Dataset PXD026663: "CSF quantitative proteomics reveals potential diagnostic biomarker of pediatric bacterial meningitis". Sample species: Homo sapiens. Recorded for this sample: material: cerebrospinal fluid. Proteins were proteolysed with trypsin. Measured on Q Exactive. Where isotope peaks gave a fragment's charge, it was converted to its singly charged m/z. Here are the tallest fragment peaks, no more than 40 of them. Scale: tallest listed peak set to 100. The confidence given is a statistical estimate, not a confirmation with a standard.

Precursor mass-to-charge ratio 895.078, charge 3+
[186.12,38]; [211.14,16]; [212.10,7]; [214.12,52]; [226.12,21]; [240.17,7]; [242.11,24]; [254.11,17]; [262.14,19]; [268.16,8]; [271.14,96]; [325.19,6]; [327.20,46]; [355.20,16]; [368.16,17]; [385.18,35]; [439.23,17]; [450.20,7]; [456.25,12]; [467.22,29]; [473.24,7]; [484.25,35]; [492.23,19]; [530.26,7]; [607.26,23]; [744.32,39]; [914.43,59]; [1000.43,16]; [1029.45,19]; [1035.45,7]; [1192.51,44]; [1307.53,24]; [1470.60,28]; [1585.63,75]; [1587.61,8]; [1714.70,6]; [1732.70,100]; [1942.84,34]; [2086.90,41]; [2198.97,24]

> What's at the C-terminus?
It is lysine (K).

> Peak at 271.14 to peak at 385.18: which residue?
Here the gap is 114.04, a match for asparagine (N) with its residue mass of 114.04.

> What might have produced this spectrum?
NGVNVISGPIFDYDYDGLHDTEDK
Confidence: 99%

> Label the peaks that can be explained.
186.12 is internal VN-CO | 211.14 is internal PI | 214.12 is internal VN | 242.11 is internal SGP | 254.11 is b3-NH3 | 262.14 is y2 | 268.16 is internal GPI | 271.14 is b3 | 327.20 is internal NVI | 355.20 is internal ISGP | 368.16 is b4-NH3 | 385.18 is b4 | 456.25 is a5 | 467.22 is b5-NH3 | 473.24 is internal PIFD | 484.25 is b5 | 492.23 is y4 | 607.26 is y5 | 744.32 is y6 | 914.43 is y8 | 1000.43 is y17²⁺ | 1029.45 is y9 | 1192.51 is y10 | 1307.53 is y11 | 1470.60 is y12 | 1585.63 is y13 | 1714.70 is y14-H2O | 1732.70 is y14 | 1942.84 is y16 | 2086.90 is y18